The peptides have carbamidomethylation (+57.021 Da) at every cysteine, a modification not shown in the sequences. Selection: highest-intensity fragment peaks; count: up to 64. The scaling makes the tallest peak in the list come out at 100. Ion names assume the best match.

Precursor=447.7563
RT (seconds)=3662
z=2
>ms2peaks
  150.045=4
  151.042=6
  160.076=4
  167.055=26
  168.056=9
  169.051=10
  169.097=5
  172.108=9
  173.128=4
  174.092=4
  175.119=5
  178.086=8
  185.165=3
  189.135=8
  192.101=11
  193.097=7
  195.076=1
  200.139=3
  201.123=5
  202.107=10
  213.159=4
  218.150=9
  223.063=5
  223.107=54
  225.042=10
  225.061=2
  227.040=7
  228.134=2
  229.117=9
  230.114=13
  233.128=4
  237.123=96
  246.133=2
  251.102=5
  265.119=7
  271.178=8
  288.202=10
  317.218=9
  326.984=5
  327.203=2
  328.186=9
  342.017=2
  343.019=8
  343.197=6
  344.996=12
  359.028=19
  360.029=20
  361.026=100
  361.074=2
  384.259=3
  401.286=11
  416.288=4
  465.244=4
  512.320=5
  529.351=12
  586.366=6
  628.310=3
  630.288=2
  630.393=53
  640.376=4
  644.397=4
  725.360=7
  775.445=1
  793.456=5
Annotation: y1 at 189.14, y2 at 288.20, y3 at 401.29, y4 at 529.35, y5 at 630.39, y6 at 793.46, b2 at 265.12, y1-NH3 at 172.11, y2-NH3 at 271.18, y3-NH3 at 384.26, y4-NH3 at 512.32, y6-H2O at 775.45, a2 at 237.12, internal TQL at 343.20
What it could be: {"TYTQLVR(+14.02)": 0.90}
PTMs: methylation on R7 | Chemical formula: C40H67N11O12 | Monoisotopic mass: 893.4971 Da | Bond coverage: 6 of 6 | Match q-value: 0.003 | Species: Mus musculus | Stretches of unproven order: none

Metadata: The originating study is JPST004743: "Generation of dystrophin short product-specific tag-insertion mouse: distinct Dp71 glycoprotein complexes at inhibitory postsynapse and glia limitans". Taxon: Mus musculus. Proteolysis was carried out with trypsin. Peptides were fragmented with HCD and the spectra were recorded on Q Exactive.